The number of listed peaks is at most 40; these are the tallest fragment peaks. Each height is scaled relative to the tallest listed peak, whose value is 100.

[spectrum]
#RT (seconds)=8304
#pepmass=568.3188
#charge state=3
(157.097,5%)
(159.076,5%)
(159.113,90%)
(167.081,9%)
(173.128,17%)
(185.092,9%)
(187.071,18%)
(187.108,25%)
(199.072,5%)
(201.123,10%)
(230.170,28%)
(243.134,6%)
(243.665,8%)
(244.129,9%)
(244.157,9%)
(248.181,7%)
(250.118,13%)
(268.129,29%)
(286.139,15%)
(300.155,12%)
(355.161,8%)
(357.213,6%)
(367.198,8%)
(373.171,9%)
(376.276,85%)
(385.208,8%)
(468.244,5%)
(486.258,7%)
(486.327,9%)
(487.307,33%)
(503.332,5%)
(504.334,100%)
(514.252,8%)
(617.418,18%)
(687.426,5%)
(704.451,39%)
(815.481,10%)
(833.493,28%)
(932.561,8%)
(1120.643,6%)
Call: SVGELPSTVESLQK(tmt) (confident)
Mods: a TMT 6/10/11-plex tag on K14
Theoretical neutral mass: 1701.9352 Da
Error: -0.4 ppm
Intensity explained: 93%
Bonds covered: 11 of 13
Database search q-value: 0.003
Protein: Cytoskeleton-associated protein 4 (CKAP4, Q07065)
Position in protein: 492-505
Organism: Homo sapiens
Observed mass: 1701.935 Da
Order not fixed by the main ion series: S1-V2, S7-T8
Interpreted peaks:
504.334  y2
159.113  a2
376.276  y1
704.451  y4
487.307  y2-NH3
268.129  internal-VGE-H2O
230.170  tag ion
833.493  y5
187.108  b2
617.418  y3
187.071  internal-GE
173.128  internal-TV-CO
286.139  internal-VGE
300.155  internal-GEL
815.481  y5-H2O
201.123  internal-TV
486.327  y2-H2O
167.081  internal-PS-H2O
185.092  internal-PS
244.157  y2-NH3(2+)
244.129  b3
373.171  b4
932.561  y6
514.252  internal-PSTVE
355.161  b4-H2O
385.208  internal-PSTV
486.258  b5
243.134  internal-EL
1120.643  y8
157.097  internal-VG
468.244  b5-H2O
159.076  internal-GE-CO
687.426  y4-NH3

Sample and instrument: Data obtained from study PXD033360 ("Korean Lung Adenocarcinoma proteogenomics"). Organism: Homo sapiens. Sample conditions: material: lung tissue; clinical group: never-smoker lung adenocarcinoma without EGFR or ALK alteration; extract: tryptic peptides, high-pH reversed-phase fraction, global proteome; fraction: 23. The digest was prepared with trypsin. The instrument was Q Exactive, and the fragmentation method was HCD.